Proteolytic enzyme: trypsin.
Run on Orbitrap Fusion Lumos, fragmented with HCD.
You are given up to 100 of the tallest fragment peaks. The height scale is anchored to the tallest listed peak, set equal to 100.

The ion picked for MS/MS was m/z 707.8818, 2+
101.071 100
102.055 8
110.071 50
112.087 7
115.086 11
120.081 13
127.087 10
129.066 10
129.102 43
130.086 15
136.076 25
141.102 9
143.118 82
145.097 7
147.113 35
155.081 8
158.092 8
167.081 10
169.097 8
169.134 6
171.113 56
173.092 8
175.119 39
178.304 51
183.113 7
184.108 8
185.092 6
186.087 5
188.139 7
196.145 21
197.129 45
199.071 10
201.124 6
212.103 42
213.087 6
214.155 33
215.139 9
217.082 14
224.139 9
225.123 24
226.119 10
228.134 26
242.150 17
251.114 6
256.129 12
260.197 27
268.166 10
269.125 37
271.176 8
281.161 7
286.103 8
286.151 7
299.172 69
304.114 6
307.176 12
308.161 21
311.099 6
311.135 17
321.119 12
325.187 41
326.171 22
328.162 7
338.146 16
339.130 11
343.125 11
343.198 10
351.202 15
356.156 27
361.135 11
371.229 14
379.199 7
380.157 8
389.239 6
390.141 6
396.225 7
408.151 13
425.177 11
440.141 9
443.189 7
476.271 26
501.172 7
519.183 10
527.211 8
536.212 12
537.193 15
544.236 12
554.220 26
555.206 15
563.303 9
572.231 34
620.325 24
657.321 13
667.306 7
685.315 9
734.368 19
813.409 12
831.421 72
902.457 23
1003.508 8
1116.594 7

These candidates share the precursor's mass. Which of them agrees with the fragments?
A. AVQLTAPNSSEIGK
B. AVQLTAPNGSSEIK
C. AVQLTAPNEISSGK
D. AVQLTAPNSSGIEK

Choice B, AVQLTAPNGSSEIK. Matches among the b and y ions: 9 for A, 13 for B, 9 for C and 10 for D.

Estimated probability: 99%
Peak annotations:
101.07,imm Q
143.12,a2
831.42,y8
299.17,b3
171.11,b2
129.10,y1-H2O
325.19,int. QLT-H2O
269.13,int. PNG
147.11,y1
572.23,int. PNGSSE
260.20,y2
356.16,int. PNGS
476.27,y4
620.33,y6
902.46,y9
734.37,y7
130.09,y1-NH3
371.23,y3-H2O
813.41,y8-H2O
361.14,int. GSSE
343.20,int. QLT
563.30,y5
102.06,imm E
1003.51,y10
271.18,a3
286.10,int. SSE-H2O
443.19,int. PNGSS
281.16,b3-H2O
1116.59,y11
304.11,int. SSE
389.24,y3